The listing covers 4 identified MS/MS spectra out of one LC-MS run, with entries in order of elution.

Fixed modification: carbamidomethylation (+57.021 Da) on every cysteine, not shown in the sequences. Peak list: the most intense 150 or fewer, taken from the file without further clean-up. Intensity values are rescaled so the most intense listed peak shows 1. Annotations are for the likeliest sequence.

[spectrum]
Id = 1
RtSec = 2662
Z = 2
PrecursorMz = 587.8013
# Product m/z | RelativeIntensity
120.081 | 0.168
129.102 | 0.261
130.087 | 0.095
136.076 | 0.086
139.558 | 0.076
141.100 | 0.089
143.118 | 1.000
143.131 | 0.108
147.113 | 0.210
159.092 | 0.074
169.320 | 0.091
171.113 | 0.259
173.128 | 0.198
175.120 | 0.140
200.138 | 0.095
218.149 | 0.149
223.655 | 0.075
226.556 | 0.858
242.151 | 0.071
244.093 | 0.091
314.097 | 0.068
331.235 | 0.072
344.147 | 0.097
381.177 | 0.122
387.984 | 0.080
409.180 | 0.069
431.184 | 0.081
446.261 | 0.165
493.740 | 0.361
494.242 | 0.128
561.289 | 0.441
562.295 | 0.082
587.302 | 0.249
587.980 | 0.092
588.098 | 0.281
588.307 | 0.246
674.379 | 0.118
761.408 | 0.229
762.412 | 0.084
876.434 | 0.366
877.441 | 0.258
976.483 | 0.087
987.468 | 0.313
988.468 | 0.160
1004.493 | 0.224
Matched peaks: 147.113 is y1 +K, 218.149 is y2 +A, 331.235 is y3 +L, 446.261 is y4 +D, 561.289 is y5 +D, 674.379 is y6 +I, 761.408 is y7 +S, 876.434 is y8 +D, 1004.493 is y9 +Q, 171.113 is b2 +AV, 129.102 is y1-18, 130.087 is y1-17, 200.138 is y2-18, 987.468 is y9-17, 493.740 is y9-18(2+), 143.118 is a2, 244.093 is int. QD, 344.147 is int. IDD, 494.242 is y9-18(2+)+i, 562.295 is y5+i, 762.412 is y7+i, 877.441 is y8+i, 988.468 is y9-17+i
Matches:
- AVQDSIDDLAK	0.99
Precursor mass error: +0.3 ppm; Order taken from the database: A1-V2

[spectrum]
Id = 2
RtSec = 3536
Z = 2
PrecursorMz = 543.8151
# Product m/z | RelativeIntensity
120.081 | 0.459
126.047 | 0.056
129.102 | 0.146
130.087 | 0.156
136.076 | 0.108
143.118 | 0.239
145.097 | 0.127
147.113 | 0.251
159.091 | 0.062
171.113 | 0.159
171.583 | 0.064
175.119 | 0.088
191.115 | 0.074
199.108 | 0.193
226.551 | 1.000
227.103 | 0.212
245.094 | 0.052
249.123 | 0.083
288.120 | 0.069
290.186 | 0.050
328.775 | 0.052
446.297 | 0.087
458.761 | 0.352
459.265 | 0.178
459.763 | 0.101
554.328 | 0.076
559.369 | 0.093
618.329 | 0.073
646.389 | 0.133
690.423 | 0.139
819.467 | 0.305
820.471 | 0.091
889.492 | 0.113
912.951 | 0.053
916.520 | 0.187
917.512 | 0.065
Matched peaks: 147.113 is y1 +K, 446.297 is y4 +SLV, 690.423 is y6 +MI, 819.467 is y7 +E, 916.520 is y8 +P, 458.761 is y8(2+), 171.113 is b2 +VA, 129.102 is y1-18, 130.087 is y1-17, 143.118 is a2, 459.265 is y8(2+)+i, 459.763 is y8(2+)+2i, 820.471 is y7+i
Matches:
- VAPEMISLVK	0.99
Precursor mass error: +0.2 ppm; Order taken from the database: V1-A2, M5-I6, S7-V9

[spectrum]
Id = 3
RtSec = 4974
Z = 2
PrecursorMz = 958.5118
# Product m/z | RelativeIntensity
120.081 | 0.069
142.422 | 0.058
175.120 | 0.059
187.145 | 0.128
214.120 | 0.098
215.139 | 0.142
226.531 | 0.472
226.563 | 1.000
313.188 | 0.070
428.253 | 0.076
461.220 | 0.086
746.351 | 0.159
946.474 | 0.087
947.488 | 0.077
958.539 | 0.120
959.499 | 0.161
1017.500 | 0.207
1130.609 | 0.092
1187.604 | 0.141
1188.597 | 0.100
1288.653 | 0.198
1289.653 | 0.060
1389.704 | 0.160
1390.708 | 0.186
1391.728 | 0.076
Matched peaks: 461.220 is y4, 746.351 is y7 +GLD, 946.474 is y9 +SI, 1017.500 is y10 +A, 1130.609 is y11 +L, 1187.604 is y12 +G, 1288.653 is y13 +T, 1389.704 is y14 +T, 215.139 is b2 +TI, 428.253 is b4 +VN, 187.145 is a2, 214.120 is int. VN, 313.188 is int. VNV, 1188.597 is y12+i, 1289.653 is y13+i, 1390.708 is y14+i
Matches:
- TIVNVTTGLASIGLDCGPK	0.85
- TIVNVTTGLASLGLDCGPK	0.15
These differ only by I and L, which have the same mass.
Precursor mass error: +0.3 ppm; Order taken from the database: T1-I2, V3-N4, S11-I12, G13-D15, C16-K19

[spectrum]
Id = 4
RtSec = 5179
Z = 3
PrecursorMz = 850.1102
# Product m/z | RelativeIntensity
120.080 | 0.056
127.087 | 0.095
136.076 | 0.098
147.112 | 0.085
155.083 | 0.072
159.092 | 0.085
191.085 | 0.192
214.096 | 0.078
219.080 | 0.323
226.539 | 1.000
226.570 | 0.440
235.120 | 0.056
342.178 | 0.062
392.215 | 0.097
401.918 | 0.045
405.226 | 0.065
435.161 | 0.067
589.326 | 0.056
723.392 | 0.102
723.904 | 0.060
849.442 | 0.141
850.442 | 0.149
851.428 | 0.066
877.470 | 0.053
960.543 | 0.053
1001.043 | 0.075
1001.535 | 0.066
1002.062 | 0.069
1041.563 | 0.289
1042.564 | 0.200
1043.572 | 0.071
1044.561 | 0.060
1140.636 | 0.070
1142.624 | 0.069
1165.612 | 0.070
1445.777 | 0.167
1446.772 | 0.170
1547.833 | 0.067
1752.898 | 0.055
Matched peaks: 147.112 is y1 +K, 392.215 is y4 +GST, 1041.563 is y9, 1140.636 is y10 +V, 1445.777 is y13 +PHA, 723.392 is y13(2+), 1001.043 is y18(2+), 1165.612 is y21(2+) +TDI, 219.080 is b2 +M(ox)A, 435.161 is b4 +TD, 159.092 is y3-18(2+), 155.083 is b2-64, 191.085 is a2, 342.178 is int. LNN, 405.226 is int. PHAV, 136.076 is imm(Y), 1042.564 is y9+i, 1043.572 is y9+2i, 1446.772 is y13+i
Matches:
- M(ox)ATDILNNITPHAVPYLYIGSTK	0.90
Precursor mass error: +1.7 ppm; Order taken from the database: M1-A2, T3-D4, L6-T10, P11-A13, P15-I19, G20-T22

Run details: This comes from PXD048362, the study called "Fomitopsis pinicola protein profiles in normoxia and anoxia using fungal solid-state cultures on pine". The sample material stems from Fomitopsis pinicola. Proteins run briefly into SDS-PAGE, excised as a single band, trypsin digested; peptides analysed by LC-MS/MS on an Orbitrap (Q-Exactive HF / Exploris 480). Peptides were generated by digestion with trypsin. MS instrument: Orbitrap Exploris 480.